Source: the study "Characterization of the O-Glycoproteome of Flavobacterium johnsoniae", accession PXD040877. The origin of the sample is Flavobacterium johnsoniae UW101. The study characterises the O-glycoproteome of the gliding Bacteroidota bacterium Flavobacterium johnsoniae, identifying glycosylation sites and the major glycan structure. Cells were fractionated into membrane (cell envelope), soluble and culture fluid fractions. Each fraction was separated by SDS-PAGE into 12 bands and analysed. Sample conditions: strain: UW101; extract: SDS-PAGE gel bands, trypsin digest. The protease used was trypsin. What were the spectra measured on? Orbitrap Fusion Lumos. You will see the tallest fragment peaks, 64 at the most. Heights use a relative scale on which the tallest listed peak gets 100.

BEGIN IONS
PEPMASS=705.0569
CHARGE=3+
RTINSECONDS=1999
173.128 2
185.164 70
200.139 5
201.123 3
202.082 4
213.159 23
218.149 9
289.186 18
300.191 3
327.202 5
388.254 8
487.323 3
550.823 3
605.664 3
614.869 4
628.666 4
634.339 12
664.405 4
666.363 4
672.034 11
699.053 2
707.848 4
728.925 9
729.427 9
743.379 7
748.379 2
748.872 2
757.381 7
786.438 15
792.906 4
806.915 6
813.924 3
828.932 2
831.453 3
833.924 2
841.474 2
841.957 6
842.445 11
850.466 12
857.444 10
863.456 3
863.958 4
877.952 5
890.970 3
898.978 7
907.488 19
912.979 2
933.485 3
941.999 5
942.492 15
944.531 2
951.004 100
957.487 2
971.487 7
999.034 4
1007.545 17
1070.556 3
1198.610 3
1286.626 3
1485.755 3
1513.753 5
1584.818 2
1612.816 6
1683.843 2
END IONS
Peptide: VLSNQDEVKRLSEQVVAAK
Confidence in the match: 99%
Modified residues: none | Calculated monoisotopic mass: 2112.1539 Da | Error: -2.4 ppm | Cleavages seen: 15 of 18 | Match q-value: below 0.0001 | Protein: Trigger factor, N-terminal domain protein (Fjoh_1701, A5FJ86) | Residues: 394-412 | Organism: Flavobacterium johnsoniae | Observed mass: 2112.149 Da | Residues the ladder does not order: S12-Q14, A18-K19
Fragment ions: 951.004 = y(17)^2+, 185.164 = a(2), 213.159 = b(2), 907.488 = y(16)^2+, 289.186 = y(3), 1007.545 = y(18)^2+, 942.492 = y(17)-17^2+, 786.438 = y(14)^2+, 634.339 = y(17)^3+, 850.466 = y(15)^2+, 672.034 = y(18)^3+, 218.149 = y(2), 729.427 = y(13)^2+ 13C, 728.925 = y(13)^2+, 388.254 = y(4), 898.978 = y(16)-17^2+, 841.957 = y(15)-17^2+, 941.999 = y(17)-18^2+, 200.139 = y(2)-18, 863.958 = b(15)^2+ 13C, 202.082 = internal SN, 999.034 = y(18)-17^2+, 614.869 = y(11)^2+, 664.405 = y(12)^2+, 863.456 = b(15)^2+, 300.191 = b(3), 813.924 = b(14)^2+, 550.823 = y(10)^2+, 201.123 = y(2)-17, 831.453 = y(8), 487.323 = y(5), 944.531 = y(9), 699.053 = prec-18^3+
Likely also present: LVNINPNSLNANK/2 at m/z 705.89, with 327.202 = b(3), 857.444 = y(8), 971.487 = y(9), 1198.610 = y(11)